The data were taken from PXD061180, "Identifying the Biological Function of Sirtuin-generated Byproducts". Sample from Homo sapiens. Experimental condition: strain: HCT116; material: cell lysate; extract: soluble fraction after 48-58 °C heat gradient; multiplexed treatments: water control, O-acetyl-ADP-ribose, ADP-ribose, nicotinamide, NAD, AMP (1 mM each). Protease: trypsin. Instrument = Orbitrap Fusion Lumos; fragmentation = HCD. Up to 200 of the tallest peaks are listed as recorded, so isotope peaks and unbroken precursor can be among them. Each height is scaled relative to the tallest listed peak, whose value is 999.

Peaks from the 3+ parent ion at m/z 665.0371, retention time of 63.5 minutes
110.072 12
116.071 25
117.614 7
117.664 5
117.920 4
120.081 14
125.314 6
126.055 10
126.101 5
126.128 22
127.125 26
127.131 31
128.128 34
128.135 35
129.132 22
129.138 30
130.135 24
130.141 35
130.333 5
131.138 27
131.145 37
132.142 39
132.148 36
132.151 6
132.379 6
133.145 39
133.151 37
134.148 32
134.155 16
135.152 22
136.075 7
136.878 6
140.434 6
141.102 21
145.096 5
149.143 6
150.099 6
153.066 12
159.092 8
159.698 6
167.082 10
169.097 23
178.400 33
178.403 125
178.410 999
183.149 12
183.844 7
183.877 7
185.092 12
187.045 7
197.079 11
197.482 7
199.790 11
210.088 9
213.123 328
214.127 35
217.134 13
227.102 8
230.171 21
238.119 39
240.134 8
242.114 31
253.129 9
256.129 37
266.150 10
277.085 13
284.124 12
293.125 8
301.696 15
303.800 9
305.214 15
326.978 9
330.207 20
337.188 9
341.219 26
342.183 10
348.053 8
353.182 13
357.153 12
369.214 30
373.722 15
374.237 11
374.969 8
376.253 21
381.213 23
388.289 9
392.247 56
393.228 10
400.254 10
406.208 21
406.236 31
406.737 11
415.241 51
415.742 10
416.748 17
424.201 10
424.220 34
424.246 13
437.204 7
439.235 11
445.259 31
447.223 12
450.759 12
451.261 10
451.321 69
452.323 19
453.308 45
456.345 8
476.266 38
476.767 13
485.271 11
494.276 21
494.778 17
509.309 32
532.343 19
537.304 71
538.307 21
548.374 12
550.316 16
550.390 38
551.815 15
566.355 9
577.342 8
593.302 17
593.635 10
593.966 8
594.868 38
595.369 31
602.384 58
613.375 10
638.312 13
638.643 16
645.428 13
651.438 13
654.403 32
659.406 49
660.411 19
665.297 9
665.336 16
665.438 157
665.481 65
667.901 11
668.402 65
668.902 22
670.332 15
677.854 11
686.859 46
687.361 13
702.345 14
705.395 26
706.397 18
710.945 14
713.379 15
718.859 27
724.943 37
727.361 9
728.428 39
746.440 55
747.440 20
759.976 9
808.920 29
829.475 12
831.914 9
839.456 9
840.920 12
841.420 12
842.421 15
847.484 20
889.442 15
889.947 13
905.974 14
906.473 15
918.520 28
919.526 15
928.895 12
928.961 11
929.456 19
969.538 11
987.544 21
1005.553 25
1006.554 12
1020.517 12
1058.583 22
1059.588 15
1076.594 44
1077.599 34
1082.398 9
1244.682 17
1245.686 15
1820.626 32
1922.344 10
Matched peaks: 116.071 y1 +P, 213.123 y2 +P, 381.213 y4 +PA, 392.247 b1 +(tmtpro)-S, 602.384 b3 +PL, 659.406 b4 +G, 746.440 b5 +S, 847.484 b6 +T, 918.520 b7 +A, 1005.553 b8 +S, 1076.594 b9 +A, 1244.682 b11 +PA, 266.150 y3-H2O, 728.428 b5-H2O, 829.475 b6-H2O, 987.544 b8-H2O, 1058.583 b9-H2O, 238.119 SAP-H2O internal, 240.134 APA internal, 256.129 SAP internal, 337.188 APAP internal, 353.182 PAPS internal, 369.214 PSAL internal, 424.220 PAPSA internal, 537.304 PAPSAL internal, 305.214 tag ion, 126.128 tag reporter, 127.125 tag reporter, 127.131 tag reporter, 128.128 tag reporter, 128.135 tag reporter, 129.132 tag reporter, 129.138 tag reporter, 130.135 tag reporter, 130.141 tag reporter, 131.138 tag reporter, 131.145 tag reporter, 132.142 tag reporter, 132.148 tag reporter, 132.151 tag reporter, 133.145 tag reporter, 133.151 tag reporter, 134.148 tag reporter, 134.155 tag reporter, 135.152 tag reporter, 214.127 y2 M+1, 538.307 PAPSAL internal M+1, 660.411 b4 M+1, 747.440 b5 M+1, 919.526 b7 M+1, 1006.554 b8 M+1, 1059.588 b9-H2O M+1, 1077.599 b9 M+1, 1245.686 b11 M+1
Match: (tmtpro)-SPLGSTASAPAPSALPAPP
Probability correct: 0.99
Mods: a TMTpro tag on the N-terminus; Calculated monoisotopic mass: 1992.0852 Da; Error: +2.1 ppm; Intensity explained: 35%; Cleavages seen: 12 of 18; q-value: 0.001; Protein match: Histone-lysine N-methyltransferase SETDB1 (SETDB1, Q15047); Taxon: Homo sapiens